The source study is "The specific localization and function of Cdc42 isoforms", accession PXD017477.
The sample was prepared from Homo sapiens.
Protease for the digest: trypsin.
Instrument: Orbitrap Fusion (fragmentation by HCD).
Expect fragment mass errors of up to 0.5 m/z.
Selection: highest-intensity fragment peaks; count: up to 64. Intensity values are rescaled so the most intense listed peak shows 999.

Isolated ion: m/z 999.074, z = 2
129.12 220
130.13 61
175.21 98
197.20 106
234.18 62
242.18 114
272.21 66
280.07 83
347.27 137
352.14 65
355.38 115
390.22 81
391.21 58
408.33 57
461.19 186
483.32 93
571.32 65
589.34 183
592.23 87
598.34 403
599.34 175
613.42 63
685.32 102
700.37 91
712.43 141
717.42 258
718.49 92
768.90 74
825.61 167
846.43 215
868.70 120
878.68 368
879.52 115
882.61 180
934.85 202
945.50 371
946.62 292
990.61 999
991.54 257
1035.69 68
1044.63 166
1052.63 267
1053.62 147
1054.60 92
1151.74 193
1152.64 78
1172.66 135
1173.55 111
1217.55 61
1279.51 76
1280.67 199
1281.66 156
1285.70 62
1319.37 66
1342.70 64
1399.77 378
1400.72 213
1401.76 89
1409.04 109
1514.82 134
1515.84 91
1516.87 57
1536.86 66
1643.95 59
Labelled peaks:
* 234.18 = y_2 +SK
* 347.27 = y_3 +L
* 461.19 = y_4 +N
* 589.34 = y_5 +Q
* 717.42 = y_6 +K
* 846.43 = y_7 +E
* 945.50 = y_8 +V
* 1044.63 = y_9 +V
* 1172.66 = y_10 +Q
* 1285.70 = y_11 +L
* 1342.70 = y_12 +G
* 1399.77 = y_13 +G
* 1514.82 = y_14 +D
* 878.68 = y_16++ +LQ
* 242.18 = b_2 +KI
* 355.38 = b_3 +L
* 483.32 = b_4 +Q
* 598.34 = b_5 +D
* 712.43 = b_7 +GG
* 825.61 = b_8 +L
* 1052.63 = b_10 +QV
* 1151.74 = b_11 +V
* 1280.67 = b_12 +E
* 1536.86 = b_14 +KQ
* 768.90 = b_14++
* 882.61 = b_16++ +NL
* 129.12 = y_1-H2O
* 571.32 = y_5-H2O
* 1035.69 = b_10-NH3
* 700.37 = y_6-NH3 or y_13++
* 599.34 = b_5 iso1
* 718.49 = y_6 iso1
* 1053.62 = b_10 iso1
* 1152.64 = b_11 iso1
* 1173.55 = y_10 iso1
* 1281.66 = b_12 iso1
* 1400.72 = y_13 iso1
* 1515.84 = y_14 iso1
What it could be:
1. KILQDGGLQVVEKQNLSK | 99%
Theoretical neutral mass: 1996.1317 Da
Bond coverage: 15 of 17
Protein match: D-3-phosphoglycerate dehydrogenase (PHGDH, O43175)
Stretches of unproven order: K1-I2, S17-K18